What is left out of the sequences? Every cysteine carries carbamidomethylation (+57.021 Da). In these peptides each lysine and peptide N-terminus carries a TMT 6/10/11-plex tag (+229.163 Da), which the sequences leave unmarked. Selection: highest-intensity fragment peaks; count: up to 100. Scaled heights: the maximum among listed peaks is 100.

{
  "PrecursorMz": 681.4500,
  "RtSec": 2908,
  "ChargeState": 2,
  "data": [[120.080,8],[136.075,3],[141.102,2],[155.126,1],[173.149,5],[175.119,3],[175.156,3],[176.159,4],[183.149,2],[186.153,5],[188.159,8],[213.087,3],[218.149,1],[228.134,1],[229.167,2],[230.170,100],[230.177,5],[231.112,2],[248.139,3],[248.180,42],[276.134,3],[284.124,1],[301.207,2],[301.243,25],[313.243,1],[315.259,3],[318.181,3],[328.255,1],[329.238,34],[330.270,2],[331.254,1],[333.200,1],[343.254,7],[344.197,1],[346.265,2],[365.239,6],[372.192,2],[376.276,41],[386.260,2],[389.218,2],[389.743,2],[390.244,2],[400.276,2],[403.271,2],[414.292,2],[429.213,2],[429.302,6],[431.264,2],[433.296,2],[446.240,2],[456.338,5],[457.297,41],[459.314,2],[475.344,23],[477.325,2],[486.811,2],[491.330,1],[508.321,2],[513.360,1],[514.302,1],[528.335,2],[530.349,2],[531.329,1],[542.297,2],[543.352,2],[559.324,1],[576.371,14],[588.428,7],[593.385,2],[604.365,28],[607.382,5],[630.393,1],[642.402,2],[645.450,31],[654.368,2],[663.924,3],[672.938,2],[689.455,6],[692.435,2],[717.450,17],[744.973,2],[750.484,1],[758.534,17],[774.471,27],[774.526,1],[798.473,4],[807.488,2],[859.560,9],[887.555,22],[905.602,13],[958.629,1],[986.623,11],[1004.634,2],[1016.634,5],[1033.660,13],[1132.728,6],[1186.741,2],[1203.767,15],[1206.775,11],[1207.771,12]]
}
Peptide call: VQFLGLVK
Probability: 0.99
Chemical formula: C60[13C]8H114N12[15N]2O14; Explained intensity: 68%; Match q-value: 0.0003; Neutral mass: 1360.885 Da; Order not fixed by the main ion series: none
Explained peaks: [(376.28, "y1"), (475.34, "y2"), (588.43, "y3"), (645.45, "y4"), (758.53, "y5"), (905.60, "y6"), (1033.66, "y7"), (329.24, "b1"), (457.30, "b2"), (604.37, "b3"), (717.45, "b4"), (774.47, "b5"), (887.56, "b6"), (986.62, "b7"), (1016.63, "y7-NH3"), (301.24, "a1"), (429.30, "a2"), (576.37, "a3"), (689.46, "a4"), (859.56, "a6"), (958.63, "a7"), (672.94, "precursor-NH3++"), (248.14, "int. QF-CO"), (276.13, "int. QF"), (318.18, "int. FLG"), (389.22, "int. QFL"), (431.26, "int. FLGL"), (446.24, "int. QFLG"), (120.08, "imm(F)"), (230.17, "cleaved tag")]

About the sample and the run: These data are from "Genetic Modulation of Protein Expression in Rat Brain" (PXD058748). Species sampled: Rattus norvegicus. The sample: material: whole brain. The sample was digested using trypsin. MS/MS on Orbitrap Fusion, fragmentation by HCD.